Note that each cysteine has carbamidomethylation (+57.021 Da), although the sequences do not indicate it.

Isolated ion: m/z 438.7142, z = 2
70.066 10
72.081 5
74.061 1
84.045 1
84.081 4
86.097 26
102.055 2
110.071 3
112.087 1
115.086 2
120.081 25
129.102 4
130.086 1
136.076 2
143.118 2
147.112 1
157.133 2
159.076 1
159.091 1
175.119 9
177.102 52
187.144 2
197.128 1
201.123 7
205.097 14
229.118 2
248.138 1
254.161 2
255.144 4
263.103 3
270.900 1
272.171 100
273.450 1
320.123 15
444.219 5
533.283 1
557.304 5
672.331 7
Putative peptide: GFDIGDPR, almost certain
Modifications: none; Chemical formula: C38H57N11O13; Monoisotopic mass: 875.4137 Da; Intensity explained: 88%; Bond coverage: 5 of 7; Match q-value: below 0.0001; Protein: 4-hydroxy-tetrahydrodipicolinate synthase (dapA, A0A9R0P2A3); Residues: 254-261; Observed mass: 875.414 Da; Order not fixed by the main ion series: G1-F2, G5-D6
Peak labels: 272.17 y2+, 177.10 a2+, 86.10 imm. L/I, 120.08 imm. F, 320.12 b3+, 205.10 b2+, 70.07 imm. P, 175.12 y1+, 201.12 internal DI-CO, 672.33 y6+, 557.30 y5+, 444.22 y4+, 255.14 y2-NH3+, 263.10 internal FD, 229.12 internal DI, 254.16 y2-H2O+, 112.09 imm. R-NH3

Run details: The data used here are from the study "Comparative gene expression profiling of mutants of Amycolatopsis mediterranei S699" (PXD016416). The material is from Amycolatopsis mediterranei S699. Experimental condition: material: cells. Protease used: trypsin. Data were collected on Q Exactive.